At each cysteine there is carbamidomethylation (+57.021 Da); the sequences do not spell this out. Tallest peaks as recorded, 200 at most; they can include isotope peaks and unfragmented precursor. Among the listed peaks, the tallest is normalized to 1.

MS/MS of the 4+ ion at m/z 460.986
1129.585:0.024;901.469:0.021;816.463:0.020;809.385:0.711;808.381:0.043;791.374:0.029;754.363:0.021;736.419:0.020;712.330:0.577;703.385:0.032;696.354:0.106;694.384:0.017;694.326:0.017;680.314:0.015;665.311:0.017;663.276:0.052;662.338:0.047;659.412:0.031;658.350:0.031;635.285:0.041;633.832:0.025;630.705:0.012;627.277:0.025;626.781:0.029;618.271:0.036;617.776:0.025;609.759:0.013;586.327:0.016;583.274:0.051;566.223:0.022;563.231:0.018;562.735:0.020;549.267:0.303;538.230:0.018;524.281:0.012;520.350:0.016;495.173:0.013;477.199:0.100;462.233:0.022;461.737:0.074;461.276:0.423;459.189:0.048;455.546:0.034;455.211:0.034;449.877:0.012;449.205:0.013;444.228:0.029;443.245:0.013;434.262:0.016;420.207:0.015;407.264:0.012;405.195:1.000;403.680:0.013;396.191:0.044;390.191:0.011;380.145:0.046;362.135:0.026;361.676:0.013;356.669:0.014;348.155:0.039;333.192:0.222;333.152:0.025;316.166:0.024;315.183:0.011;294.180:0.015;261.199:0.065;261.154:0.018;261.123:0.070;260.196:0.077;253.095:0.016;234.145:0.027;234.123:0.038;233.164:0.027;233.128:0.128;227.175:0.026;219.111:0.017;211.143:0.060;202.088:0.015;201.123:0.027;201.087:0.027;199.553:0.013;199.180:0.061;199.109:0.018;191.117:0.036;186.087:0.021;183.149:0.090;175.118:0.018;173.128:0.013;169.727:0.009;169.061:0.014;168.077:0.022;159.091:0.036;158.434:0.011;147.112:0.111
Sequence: FANEIHDIGSVSHSLSK - firm
Modified residues: none; Molecular formula: C80H125N23O27; Theoretical neutral mass: 1839.9115 Da; Share of listed intensity explained: 17%; Bond coverage: 9 of 16; Protein: Serine/threonine-protein kinase PSK2 (PSK2, Q08217); Species: Saccharomyces cerevisiae; Neutral mass: 1839.915 Da; Residues whose order the peaks leave open: F1-A2, E4-I5, D7-I8, G9-V11, S12-H13, S14-L15
Assignments: y_1 at 147.112; a_2 at 191.117; b_2 at 219.111; y_2 at 234.145; b_3 at 333.152; b_6-NH3(2+) at 348.155; b_6(2+) at 356.669; y_4 at 434.262; b_11-H2O(2+) at 583.274; y_12(2+) at 633.832; y_6 at 658.350; b_6-H2O at 694.326; b_6 at 712.330; y_9 at 901.469; y_11 at 1129.585

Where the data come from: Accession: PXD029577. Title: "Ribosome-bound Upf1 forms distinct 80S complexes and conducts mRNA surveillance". Taxonomy: Saccharomyces cerevisiae. Sample conditions: method: Orbitrap Fusion Lumos, C-terminal FLAG tag dataset. Proteolysis was carried out with trypsin.